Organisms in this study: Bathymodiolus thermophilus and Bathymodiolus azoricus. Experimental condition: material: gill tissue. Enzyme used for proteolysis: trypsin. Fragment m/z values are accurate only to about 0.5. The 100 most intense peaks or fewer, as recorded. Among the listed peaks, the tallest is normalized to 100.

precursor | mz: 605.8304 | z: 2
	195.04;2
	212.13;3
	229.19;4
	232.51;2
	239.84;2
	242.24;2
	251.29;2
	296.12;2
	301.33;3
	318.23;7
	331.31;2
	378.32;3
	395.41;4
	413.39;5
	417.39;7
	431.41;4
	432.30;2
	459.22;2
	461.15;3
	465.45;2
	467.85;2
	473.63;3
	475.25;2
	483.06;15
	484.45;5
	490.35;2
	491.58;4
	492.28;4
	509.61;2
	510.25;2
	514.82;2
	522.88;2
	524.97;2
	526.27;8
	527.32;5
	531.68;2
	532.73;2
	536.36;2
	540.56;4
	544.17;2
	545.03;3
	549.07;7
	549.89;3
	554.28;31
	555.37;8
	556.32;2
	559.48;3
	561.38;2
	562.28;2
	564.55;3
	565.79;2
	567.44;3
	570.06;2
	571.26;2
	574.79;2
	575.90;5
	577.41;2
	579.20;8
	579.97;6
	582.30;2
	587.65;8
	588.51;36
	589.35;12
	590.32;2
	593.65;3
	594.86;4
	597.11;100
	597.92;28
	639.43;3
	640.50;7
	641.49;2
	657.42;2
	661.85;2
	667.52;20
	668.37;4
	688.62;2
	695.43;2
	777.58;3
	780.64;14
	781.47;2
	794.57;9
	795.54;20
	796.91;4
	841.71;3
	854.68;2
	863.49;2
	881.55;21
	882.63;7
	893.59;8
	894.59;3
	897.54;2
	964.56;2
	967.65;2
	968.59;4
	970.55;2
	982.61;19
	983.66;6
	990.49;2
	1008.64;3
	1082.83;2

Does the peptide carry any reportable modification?
No, nothing to report.

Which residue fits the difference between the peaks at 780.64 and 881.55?
The difference is 100.91, which corresponds to threonine (T), residue mass 101.05.

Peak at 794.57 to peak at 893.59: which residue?
Observed 99.02, residue mass 99.07, matched to valine (V).

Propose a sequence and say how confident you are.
{"NNTTLIHVNGK": "very strong"}

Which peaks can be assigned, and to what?
212.13 -> b2-NH3, 229.19 -> b2, 301.33 -> y3-NH3, 318.23 -> y3, 413.39 -> b4-H2O, 417.39 -> y4, 431.41 -> b4, 483.06 -> y9-H2O++, 526.27 -> b5-H2O, 554.28 -> y5, 555.37 -> y5 13C, 597.11 -> precursor-H2O++, 639.43 -> b6-H2O, 640.50 -> b6-NH3, 641.49 -> b6-NH3 13C, 657.42 -> b6, 667.52 -> y6, 668.37 -> y6 13C, 777.58 -> b7-NH3, 780.64 -> y7, 781.47 -> y7 13C, 794.57 -> b7, 881.55 -> y8, 882.63 -> y8 13C, 893.59 -> b8, 894.59 -> b8 13C, 964.56 -> y9-H2O, 982.61 -> y9, 983.66 -> y9 13C

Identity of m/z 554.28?
m/z 554.28: y5, the last 5 residues (HVNGK), charge 1+.

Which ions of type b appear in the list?
b2, b4, b6, b7 and b8.

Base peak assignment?
What appears at m/z 597.11 is precursor-H2O++, namely the whole peptide after loss of water.